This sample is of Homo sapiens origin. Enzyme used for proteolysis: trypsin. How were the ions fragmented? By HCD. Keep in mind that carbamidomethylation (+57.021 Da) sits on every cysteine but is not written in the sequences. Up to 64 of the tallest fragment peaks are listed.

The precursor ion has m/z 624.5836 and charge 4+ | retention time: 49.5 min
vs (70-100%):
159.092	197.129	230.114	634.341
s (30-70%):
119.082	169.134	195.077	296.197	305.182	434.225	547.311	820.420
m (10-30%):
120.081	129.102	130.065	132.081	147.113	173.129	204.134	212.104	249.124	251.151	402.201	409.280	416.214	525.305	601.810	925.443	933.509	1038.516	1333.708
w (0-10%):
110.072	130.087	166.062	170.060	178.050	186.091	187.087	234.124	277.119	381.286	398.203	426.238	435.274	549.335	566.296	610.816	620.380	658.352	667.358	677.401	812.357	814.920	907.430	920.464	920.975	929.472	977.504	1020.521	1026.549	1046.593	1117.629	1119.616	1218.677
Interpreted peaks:
147.113	y1 +K
204.134	y2 +G
305.182	y3 +T
434.225	y4 +E
547.311	y5 +I
634.341	y6 +S
820.420	y7 +W
933.509	y8 +L
1046.593	y9 +L
1117.629	y10 +A
1218.677	y11 +T
814.920	y15++
929.472	y18++ +GTA
230.114	b2 +TQ
426.238	b4 +PV
525.305	b5 +V
129.102	y1-H2O
130.087	y1-NH3
416.214	y4-H2O
402.201	y7-NH3++
920.464	y18-H2O++
977.504	y19-NH3++
1026.549	y20-H2O++
212.104	b2-H2O
620.380	b6-H2O
677.401	b7-H2O
169.134	internal PV-CO
197.129	internal PV
296.197	internal PVV
409.280	internal PVVL
110.072	immonium H
159.092	immonium W
Top candidate: TQPVVLGTASADHTALLWSIETGK
Match confidence: 0.99
Alternatives: n/a
Modified residues: none | Molecular formula: C111H179N29O36 | Precursor mass error: -0.6 ppm | Intensity explained: 69% | Backbone bonds with an ion: 16 of 23 | Species: Homo sapiens